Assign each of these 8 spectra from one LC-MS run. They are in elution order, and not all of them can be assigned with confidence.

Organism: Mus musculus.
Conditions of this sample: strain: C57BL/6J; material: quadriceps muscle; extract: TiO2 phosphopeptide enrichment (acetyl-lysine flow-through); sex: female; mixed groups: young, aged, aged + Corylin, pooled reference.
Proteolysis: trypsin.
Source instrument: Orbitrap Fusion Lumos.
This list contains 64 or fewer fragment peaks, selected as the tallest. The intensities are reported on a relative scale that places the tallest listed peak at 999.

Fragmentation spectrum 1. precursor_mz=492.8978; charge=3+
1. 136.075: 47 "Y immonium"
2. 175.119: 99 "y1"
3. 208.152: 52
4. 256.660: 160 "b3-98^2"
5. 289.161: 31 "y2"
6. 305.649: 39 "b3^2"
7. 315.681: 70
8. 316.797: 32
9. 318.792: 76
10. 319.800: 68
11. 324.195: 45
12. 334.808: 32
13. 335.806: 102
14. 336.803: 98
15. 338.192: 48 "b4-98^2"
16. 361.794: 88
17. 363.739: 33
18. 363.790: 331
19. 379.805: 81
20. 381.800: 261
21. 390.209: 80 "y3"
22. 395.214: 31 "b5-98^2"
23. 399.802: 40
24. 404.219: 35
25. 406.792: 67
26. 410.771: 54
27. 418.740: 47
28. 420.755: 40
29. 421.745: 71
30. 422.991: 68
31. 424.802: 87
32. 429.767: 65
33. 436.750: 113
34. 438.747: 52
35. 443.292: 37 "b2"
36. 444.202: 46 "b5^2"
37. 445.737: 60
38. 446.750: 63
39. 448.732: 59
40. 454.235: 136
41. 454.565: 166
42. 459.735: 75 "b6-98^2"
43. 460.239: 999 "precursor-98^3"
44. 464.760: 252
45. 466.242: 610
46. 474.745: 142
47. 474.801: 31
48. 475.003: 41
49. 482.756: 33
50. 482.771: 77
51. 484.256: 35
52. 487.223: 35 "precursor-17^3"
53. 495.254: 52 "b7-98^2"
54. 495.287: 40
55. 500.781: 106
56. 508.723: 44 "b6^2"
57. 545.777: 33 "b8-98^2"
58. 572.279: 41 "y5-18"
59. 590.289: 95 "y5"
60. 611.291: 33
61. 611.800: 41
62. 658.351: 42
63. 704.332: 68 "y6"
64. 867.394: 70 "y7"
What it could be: {"(tmt)-RGS(ph)YNEATNR": "99%"}
Molecular formula: C54[13C]4H95N19[15N]O23P
Organism: Mus musculus
Precursor neutral mass: 1475.672 Da
Residues whose order the peaks leave open: R1-G2

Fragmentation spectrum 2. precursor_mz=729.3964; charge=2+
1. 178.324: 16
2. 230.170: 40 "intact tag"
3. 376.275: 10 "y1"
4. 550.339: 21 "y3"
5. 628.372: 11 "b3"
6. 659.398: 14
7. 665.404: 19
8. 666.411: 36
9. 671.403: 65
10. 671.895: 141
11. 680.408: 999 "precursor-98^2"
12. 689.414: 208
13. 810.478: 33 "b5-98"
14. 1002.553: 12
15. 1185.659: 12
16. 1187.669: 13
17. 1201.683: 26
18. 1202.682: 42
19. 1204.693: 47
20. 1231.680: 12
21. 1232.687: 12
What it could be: {"(tmt)-QNRLS(ph)SSK(tmt)": "85%"}
Molecular formula: C52[13C]8H107N16[15N]2O21P
Organism: Mus musculus
Precursor neutral mass: 1456.778 Da
Residues whose order the peaks leave open: Q1-R3, L4-S5

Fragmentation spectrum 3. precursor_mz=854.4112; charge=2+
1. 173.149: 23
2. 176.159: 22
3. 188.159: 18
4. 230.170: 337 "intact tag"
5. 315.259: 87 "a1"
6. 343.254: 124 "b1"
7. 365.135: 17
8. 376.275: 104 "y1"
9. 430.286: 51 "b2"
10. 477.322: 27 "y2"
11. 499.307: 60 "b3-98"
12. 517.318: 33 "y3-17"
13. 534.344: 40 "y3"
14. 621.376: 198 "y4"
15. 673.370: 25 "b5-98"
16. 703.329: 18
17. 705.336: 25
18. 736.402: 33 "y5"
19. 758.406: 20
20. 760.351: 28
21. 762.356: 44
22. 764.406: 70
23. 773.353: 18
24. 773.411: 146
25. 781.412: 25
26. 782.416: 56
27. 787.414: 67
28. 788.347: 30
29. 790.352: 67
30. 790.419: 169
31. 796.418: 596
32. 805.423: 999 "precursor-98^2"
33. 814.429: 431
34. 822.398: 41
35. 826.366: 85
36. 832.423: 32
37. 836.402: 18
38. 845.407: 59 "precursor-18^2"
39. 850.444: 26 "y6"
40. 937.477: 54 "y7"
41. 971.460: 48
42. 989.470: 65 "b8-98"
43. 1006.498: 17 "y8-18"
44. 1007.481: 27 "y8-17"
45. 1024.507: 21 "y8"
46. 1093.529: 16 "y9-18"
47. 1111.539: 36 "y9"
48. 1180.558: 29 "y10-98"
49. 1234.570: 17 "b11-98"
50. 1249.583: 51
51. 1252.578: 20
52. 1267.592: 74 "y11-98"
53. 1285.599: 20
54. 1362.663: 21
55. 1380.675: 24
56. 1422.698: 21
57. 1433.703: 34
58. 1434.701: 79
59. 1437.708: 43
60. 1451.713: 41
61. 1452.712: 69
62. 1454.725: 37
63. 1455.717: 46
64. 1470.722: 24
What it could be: {"(tmt)-LSS(ph)SSSNDSGTK(tmt)": "80%", "(tmt)-LSSS(ph)SSNDSGTK(tmt)": "20%"}
Organism: Mus musculus
Precursor neutral mass: 1706.808 Da

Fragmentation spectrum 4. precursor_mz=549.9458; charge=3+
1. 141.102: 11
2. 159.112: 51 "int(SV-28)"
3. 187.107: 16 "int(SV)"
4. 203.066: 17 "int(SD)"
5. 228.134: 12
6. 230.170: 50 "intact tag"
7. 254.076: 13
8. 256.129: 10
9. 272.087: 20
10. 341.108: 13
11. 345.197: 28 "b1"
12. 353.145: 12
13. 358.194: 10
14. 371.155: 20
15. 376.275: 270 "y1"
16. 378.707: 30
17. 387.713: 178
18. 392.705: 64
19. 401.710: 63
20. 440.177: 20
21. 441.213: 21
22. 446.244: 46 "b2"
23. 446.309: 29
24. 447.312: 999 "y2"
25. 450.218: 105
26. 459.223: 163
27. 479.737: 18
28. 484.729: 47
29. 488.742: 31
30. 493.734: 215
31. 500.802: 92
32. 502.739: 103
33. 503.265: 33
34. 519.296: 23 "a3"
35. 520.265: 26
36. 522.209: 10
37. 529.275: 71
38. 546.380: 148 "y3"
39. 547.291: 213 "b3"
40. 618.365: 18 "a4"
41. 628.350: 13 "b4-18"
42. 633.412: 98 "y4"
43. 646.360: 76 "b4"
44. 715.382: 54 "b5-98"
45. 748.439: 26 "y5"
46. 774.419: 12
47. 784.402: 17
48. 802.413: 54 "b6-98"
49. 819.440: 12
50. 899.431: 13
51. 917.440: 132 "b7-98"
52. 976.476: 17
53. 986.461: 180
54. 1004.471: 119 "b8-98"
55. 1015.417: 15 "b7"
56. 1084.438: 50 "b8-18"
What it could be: {"(tmt)-DTTVS(ph)SDSVAK(tmt)": "90%", "(tmt)-DTTVSS(ph)DSVAK(tmt)": "5%"}
Molecular formula: C60[13C]8H117N14[15N]2O28P
Organism: Mus musculus
Precursor neutral mass: 1646.816 Da
Residues whose order the peaks leave open: S5-S6

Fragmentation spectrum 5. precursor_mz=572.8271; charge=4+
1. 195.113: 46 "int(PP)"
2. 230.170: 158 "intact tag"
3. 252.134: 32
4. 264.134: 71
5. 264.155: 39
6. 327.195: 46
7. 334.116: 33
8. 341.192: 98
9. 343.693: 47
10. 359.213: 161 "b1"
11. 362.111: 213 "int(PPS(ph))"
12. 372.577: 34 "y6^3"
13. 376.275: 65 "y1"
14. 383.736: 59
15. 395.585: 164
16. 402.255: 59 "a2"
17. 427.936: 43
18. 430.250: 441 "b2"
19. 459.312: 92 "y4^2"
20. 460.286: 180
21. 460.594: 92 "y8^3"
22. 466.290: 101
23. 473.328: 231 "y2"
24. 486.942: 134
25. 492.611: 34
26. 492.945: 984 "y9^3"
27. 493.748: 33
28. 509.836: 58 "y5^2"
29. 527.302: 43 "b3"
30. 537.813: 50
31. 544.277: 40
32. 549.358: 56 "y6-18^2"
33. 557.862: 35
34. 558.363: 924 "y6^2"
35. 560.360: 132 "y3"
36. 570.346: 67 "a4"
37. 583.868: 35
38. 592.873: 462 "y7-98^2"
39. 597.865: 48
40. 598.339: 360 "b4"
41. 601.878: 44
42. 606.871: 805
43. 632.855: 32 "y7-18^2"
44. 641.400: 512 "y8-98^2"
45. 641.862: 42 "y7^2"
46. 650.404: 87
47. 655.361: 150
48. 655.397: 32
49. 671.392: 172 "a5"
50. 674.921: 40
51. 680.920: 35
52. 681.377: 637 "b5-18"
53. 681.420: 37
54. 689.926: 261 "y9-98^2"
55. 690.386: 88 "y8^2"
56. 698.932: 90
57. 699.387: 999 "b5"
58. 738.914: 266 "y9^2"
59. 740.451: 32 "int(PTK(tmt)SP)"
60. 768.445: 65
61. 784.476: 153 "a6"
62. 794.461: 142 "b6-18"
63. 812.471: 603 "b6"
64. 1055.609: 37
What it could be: {"(tmt)-EAPATLPPS(ph)PTK(tmt)SPK(tmt)": "98%"}
Molecular formula: C92[13C]12H174N20[15N]3O31P
Organism: Mus musculus
Precursor neutral mass: 2287.279 Da
Residues whose order the peaks leave open: none

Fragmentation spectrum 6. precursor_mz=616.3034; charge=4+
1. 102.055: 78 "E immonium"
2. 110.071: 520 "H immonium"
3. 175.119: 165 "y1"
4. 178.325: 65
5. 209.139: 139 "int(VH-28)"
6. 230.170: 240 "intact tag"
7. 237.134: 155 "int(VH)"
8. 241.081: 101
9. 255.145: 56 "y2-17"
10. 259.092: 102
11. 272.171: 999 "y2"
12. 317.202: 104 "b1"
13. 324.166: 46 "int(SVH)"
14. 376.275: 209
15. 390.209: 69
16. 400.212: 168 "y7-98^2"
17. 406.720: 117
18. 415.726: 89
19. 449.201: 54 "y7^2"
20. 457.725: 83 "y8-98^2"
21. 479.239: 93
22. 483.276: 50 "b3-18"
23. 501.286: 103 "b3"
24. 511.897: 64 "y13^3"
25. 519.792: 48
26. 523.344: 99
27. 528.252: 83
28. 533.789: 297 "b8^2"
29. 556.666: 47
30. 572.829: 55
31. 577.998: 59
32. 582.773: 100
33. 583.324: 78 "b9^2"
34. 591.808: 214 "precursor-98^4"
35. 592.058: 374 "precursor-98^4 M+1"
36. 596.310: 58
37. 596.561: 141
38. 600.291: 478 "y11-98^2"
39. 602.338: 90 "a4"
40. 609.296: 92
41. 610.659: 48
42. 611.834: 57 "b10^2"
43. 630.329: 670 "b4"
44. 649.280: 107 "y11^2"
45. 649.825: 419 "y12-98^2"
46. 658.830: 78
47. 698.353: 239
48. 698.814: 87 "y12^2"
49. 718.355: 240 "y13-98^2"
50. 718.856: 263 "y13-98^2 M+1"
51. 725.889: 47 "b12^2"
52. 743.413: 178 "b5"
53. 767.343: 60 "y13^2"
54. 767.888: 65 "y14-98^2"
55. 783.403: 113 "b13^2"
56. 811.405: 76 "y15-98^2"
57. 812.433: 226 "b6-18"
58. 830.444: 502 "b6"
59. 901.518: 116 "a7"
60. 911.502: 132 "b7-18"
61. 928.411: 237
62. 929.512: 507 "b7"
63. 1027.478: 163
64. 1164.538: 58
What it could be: {"(tmt)-SPSEISVHVGIDDTSRNS(ph)PR": "85%", "(tmt)-SPSEISVHVGIDDTS(ph)RNSPR": "5%"}
Molecular formula: C96[13C]4H166N30[15N]O39P
Organism: Mus musculus
Precursor neutral mass: 2461.184 Da
Residues whose order the peaks leave open: P2-S3, I11-D12, T14-S18

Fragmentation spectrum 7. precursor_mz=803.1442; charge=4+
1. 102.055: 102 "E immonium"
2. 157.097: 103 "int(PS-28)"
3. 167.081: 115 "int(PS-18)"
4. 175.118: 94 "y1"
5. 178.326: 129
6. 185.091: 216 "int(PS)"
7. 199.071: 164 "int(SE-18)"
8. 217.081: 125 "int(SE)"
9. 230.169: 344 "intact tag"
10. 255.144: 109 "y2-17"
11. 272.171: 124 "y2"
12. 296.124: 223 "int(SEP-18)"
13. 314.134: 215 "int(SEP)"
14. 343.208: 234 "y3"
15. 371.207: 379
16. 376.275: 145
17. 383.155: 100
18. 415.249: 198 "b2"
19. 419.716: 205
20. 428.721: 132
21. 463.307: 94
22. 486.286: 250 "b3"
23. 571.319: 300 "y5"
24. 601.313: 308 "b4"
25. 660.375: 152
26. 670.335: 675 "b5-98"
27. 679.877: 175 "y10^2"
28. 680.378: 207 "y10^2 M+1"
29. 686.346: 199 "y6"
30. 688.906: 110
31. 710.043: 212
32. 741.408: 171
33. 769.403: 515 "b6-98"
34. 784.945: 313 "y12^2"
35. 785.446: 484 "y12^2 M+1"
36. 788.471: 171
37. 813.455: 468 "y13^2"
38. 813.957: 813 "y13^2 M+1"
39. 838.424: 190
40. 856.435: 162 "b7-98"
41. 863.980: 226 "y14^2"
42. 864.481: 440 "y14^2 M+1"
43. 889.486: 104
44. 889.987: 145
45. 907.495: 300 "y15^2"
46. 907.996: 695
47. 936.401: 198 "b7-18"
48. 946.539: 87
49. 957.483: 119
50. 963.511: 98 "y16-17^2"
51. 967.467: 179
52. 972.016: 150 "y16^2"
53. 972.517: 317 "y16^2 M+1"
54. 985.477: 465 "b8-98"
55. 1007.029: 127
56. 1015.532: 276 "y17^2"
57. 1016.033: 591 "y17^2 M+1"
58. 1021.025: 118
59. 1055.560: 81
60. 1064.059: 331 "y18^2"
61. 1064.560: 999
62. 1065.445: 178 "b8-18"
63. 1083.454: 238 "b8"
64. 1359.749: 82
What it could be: {"(tmt)-NAADS(ph)VSEPSESTGPITVK(tmt)DDVEAPR": "99%"}
Molecular formula: C126[13C]8H220N33[15N]2O53P
Organism: Mus musculus
Precursor neutral mass: 3208.548 Da
Residues whose order the peaks leave open: N1-A2, S5-E8, P15-I16, T17-D20, V22-E23

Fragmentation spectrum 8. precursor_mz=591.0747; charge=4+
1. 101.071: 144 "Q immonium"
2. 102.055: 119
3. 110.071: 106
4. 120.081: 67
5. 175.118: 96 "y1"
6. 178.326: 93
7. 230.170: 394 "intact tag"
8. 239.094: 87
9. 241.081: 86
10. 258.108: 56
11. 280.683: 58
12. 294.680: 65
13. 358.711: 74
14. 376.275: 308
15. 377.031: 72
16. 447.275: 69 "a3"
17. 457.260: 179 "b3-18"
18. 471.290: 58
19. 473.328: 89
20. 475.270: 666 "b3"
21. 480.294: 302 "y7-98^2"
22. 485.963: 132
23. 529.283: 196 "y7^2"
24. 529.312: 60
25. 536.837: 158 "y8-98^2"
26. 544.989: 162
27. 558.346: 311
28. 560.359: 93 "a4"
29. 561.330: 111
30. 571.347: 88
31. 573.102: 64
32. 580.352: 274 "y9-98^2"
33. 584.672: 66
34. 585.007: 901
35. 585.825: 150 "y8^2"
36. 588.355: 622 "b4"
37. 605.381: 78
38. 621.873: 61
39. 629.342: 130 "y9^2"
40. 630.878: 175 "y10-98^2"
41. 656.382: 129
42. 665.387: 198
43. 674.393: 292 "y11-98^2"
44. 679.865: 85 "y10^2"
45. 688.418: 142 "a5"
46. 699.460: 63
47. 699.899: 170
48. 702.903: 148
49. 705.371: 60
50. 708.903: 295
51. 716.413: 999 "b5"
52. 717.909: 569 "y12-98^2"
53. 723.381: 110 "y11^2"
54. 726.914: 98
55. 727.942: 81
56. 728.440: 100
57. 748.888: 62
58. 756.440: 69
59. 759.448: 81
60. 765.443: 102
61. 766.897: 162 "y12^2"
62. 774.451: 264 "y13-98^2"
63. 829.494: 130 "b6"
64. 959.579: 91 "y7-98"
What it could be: {"(tmt)-TGSLQLSSTSIGTS(ph)SLK(tmt)R": "35%", "(tmt)-TGSLQLSSTSIGTSS(ph)LK(tmt)R": "35%", "(tmt)-TGSLQLSSTSIGT(ph)SSLK(tmt)R": "30%"}
Organism: Mus musculus
Precursor neutral mass: 2360.270 Da